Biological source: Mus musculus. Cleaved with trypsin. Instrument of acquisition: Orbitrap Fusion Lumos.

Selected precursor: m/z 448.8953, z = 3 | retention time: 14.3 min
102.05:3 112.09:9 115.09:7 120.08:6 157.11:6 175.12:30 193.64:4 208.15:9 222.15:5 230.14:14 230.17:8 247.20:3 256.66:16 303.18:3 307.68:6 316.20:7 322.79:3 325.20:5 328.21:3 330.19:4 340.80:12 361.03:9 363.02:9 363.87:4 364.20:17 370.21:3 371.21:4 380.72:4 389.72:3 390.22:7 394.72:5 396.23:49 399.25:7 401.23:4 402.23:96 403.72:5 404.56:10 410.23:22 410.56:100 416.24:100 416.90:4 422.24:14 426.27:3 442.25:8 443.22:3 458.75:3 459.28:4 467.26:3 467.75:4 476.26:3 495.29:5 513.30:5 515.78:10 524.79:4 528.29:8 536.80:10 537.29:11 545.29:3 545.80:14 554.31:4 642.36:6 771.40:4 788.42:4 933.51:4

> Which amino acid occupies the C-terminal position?
Arginine (R)

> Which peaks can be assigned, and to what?
y1 +R	175.12
y4 +AGR	459.28
y4 2+	230.14
b1 2+ +[+229.1629]-R	193.64
b2 2+ +G	222.15
y1-H2O	157.11
y3-NH3	371.21
y4-NH3	442.25
b2-NH3	426.27
b3-H3PO4 2+	256.66
b4-H3PO4 2+	330.19
b5-H3PO4	788.42
b5-H3PO4 2+	394.72
b7-H3PO4 2+	458.75
b8-H3PO4 2+	536.80
p-H3PO4 3+	416.24
p-NH3 3+	443.22
imm(E)	102.05
imm(R-NH3)	112.09
imm(F)	120.08
intact tag	230.17

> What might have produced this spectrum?
[+229.1629]-RGS[+79.9663]FEAGRR
Est. probability: 0.99